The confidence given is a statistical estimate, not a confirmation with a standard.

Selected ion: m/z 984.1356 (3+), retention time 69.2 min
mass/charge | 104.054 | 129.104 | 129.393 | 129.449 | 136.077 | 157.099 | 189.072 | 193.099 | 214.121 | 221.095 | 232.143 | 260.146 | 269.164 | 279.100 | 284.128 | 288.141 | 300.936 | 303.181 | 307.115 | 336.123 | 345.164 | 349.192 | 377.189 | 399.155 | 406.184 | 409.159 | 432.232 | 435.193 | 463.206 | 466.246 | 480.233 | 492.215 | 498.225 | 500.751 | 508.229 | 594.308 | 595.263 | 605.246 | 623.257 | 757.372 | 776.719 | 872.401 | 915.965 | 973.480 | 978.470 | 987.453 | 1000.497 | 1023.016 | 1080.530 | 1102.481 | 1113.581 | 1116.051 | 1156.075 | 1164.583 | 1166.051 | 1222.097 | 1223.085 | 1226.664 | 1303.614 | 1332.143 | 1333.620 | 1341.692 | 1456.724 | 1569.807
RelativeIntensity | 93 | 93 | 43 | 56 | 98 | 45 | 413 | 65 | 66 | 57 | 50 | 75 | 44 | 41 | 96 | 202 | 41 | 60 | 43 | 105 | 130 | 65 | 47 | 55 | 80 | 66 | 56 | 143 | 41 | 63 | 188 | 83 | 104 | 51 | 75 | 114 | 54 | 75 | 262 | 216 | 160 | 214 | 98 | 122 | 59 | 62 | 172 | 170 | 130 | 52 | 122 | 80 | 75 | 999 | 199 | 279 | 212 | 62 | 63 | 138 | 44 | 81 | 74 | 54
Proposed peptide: MGVGYDPADVDNFLDDIIKDYGAYAGR (0.99)
Molecular formula: C131H192N32O44S
Calculated mass: 2949.3491 Da
Precursor mass error: +12.2 ppm
Explained intensity: 80%
Cleavages seen: 22 of 26
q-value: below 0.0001
Matched peaks: 104.054 is Imm-M, 129.104 is int. GV-CO, 136.077 is Imm-Y, 157.099 is int. GV, 189.072 is b(2), 193.099 is int. GY-CO, 214.121 is int. GVG, 221.095 is int. GY, 232.143 is y(2), 260.146 is a(3), 279.100 is int. YD, 284.128 is int. DPA, 288.141 is b(3), 303.181 is y(3), 336.123 is int. GYD, 345.164 is b(4), 377.189 is int. GVGY, 399.155 is int. DPAD, 435.193 is int. VGYD, 466.246 is y(4), 480.233 is a(5), 498.225 is int. PADVD, 500.751 is y(9)²⁺, 508.229 is b(5), 594.308 is y(6), 595.263 is a(6), 605.246 is b(6)-H2O, 623.257 is b(6), 757.372 is y(7), 872.401 is y(8), 915.965 is y(16)²⁺, 973.480 is y(17)²⁺, 1000.497 is y(9), 1023.016 is y(18)²⁺, 1080.530 is y(19)²⁺, 1113.581 is y(10), 1116.051 is y(20)²⁺, 1164.583 is y(21)²⁺, 1222.097 is y(22)²⁺, 1226.664 is y(11), 1303.614 is y(23)²⁺, 1332.143 is y(24)²⁺, 1341.692 is y(12), 1456.724 is y(13), 1569.807 is y(14)

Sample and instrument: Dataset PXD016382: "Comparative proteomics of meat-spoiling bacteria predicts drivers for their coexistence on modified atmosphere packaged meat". The sample: material: bacterial cells; medium: meat simulation medium; time: exponential growth phase. For digestion, trypsin was used. Data were collected with HCD fragmentation on Q Exactive HF-X.